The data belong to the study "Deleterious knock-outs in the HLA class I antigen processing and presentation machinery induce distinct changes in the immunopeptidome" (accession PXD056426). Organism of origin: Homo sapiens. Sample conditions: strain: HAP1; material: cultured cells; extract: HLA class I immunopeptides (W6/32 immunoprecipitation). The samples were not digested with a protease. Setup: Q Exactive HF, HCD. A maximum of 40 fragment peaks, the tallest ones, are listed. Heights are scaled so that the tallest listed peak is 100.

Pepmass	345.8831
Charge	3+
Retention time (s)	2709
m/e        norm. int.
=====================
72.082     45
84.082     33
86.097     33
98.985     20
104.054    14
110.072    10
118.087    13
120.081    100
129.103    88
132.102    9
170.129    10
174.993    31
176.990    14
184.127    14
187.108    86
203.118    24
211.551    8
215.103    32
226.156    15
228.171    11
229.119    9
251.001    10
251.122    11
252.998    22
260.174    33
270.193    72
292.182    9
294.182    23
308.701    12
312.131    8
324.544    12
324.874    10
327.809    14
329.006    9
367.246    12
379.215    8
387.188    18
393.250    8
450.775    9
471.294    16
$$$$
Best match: RLPPTPKQV [almost certain, 98%]
PTMs: none
Monoisotopic mass: 1034.6237 Da
Precursor mass error: +3.7 ppm
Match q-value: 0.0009
Protein's organism: Homo sapiens
Measured neutral mass: 1034.627 Da
Order not fixed by the main ion series: R1-L2, P4-T5, P6-Q8
Labelled peaks: 118.087 [y1] | 471.294 [y4] | 270.193 [b2] | 367.246 [b3] | 184.127 [b3(2+)] | 229.119 [y2-17] | 450.775 [b8-18(2+)] | 72.082 [imm V] | 84.082 [imm K-17] | 86.097 [imm L/I]